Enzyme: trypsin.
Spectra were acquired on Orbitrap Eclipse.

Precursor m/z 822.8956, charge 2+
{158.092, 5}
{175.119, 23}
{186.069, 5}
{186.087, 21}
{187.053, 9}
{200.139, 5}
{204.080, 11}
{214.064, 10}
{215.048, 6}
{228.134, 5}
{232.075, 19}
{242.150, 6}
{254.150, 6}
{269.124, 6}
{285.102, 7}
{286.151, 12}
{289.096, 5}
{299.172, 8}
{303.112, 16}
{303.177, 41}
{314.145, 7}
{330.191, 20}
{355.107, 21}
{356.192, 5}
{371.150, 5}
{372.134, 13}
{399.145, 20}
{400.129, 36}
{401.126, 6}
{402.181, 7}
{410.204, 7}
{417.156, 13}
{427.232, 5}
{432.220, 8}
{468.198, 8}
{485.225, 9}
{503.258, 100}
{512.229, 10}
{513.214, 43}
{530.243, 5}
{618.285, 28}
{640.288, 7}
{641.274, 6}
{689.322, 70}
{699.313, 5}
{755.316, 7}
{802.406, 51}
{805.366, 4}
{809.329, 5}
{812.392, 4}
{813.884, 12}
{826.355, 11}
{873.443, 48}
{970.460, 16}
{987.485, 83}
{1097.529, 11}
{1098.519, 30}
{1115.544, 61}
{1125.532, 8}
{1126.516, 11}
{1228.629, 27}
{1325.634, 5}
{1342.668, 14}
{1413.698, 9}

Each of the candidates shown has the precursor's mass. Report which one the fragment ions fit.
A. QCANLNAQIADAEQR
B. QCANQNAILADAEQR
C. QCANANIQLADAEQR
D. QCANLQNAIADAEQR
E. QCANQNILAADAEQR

Select D (QCANLQNAIADAEQR). Matches (b and y ions) = 15 for A, 13 for B, 13 for C, 17 for D and 13 for E.

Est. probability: 0.99
Ions assigned: 158.092 [y1-NH3], 175.119 [y1], 186.087 [int(AN)], 200.139 [int(NL-CO)], 204.080 [a2], 214.064 [b2-H2O], 215.048 [b2-NH3], 228.134 [int(NL)], 232.075 [b2], 242.150 [int(LQ)], 285.102 [b3-H2O], 286.151 [y2-NH3], 289.096 [int(CAN)], 299.172 [int(ANL)], 303.112 [b3], 303.177 [y2], 314.145 [int(QNA)], 356.192 [int(NLQ)], 399.145 [b4-H2O], 400.129 [b4-NH3], 402.181 [int(CANL)], 417.156 [b4], 427.232 [int(ANLQ)], 432.220 [y3], 503.258 [y4], 512.229 [b5-H2O], 513.214 [b5-NH3], 530.243 [b5], 618.285 [y5], 640.288 [b6-H2O], 641.274 [b6-NH3], 689.322 [y6], 755.316 [b7-NH3], 802.406 [y7], 813.884 [precursor-H2O++], 826.355 [b8-NH3], 873.443 [y8], 970.460 [y9-NH3], 987.485 [y9], 1097.529 [y10-H2O], 1098.519 [y10-NH3], 1115.544 [y10], 1228.629 [y11], 1325.634 [y12-NH3], 1342.668 [y12], 1413.698 [y13]